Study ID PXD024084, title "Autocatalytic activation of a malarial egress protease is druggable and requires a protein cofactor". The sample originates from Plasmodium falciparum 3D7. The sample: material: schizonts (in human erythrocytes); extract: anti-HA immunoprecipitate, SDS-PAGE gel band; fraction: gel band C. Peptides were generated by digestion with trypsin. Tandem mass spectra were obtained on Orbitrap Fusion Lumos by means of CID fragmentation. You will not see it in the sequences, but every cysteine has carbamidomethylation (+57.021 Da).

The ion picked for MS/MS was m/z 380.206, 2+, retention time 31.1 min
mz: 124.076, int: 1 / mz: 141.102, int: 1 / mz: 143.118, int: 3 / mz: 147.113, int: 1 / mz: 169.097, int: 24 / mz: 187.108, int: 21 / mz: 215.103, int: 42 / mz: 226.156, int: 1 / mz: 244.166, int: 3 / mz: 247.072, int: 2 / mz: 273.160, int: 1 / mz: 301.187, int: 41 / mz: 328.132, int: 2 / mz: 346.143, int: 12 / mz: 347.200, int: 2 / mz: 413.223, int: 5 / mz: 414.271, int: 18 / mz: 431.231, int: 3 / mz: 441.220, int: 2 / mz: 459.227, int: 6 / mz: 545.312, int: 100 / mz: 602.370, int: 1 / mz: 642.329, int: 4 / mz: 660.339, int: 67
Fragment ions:
ion	m/z
y1	147.113
y2	244.166
y3	301.187
y4	414.271
y5	545.312
y5^2	273.160
y6	660.339
b2	215.103
b3	346.143
b4	459.227
y2-H2O	226.156
y6-H2O	642.329
b3-H2O	328.132
b4-H2O	441.220
a2	187.108
a4	431.231
int DM	247.072
Top hit: VDMLGPK, 99%
Modified residues: none | Theoretical neutral mass: 758.3997 Da | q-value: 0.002 | Species: Plasmodium falciparum | Measured neutral mass: 758.397 Da | Residues whose order the peaks leave open: none